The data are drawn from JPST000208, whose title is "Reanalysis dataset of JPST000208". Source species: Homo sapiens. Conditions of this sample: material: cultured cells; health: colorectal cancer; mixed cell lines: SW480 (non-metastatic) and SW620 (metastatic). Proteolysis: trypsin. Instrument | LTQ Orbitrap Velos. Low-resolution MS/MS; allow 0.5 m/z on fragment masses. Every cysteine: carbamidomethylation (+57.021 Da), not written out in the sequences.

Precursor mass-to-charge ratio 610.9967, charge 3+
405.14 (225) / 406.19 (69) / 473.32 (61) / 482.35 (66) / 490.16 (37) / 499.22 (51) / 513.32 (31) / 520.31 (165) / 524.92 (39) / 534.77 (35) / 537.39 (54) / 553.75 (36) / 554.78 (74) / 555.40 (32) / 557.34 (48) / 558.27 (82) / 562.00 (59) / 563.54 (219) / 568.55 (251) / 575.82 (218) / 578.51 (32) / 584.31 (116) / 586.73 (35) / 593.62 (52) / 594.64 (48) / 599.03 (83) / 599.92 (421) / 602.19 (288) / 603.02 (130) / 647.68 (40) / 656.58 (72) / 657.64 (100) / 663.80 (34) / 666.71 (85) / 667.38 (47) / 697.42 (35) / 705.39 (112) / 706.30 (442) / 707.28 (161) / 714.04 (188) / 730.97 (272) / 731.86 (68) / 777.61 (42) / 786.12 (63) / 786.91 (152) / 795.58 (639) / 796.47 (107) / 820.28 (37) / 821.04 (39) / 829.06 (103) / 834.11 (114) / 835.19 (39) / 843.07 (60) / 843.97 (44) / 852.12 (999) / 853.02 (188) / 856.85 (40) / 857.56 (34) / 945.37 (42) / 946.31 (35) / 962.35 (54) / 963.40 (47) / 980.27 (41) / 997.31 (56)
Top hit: KIEKEIQQKWDTER - very strong
Modifications: none
Molecular formula: C80H131N23O26
Theoretical neutral mass: 1829.9636 Da
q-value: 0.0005
Organism: Homo sapiens
Order not fixed by the main ion series: I6-Q7, Q8-K9, T12-E13
Fragment annotation: 852.12 y13(2+), 795.58 y12(2+), 706.30 y5, 602.19 y9(2+), 730.97 y11(2+), 568.55 y13(3+), 405.14 y3, 563.54 b9(2+), 714.04 b11(2+), 520.31 y4, 707.28 y5 M+1, 829.06 b13(2+), 666.71 y10(2+), 406.19 y3 M+1, 962.35 y7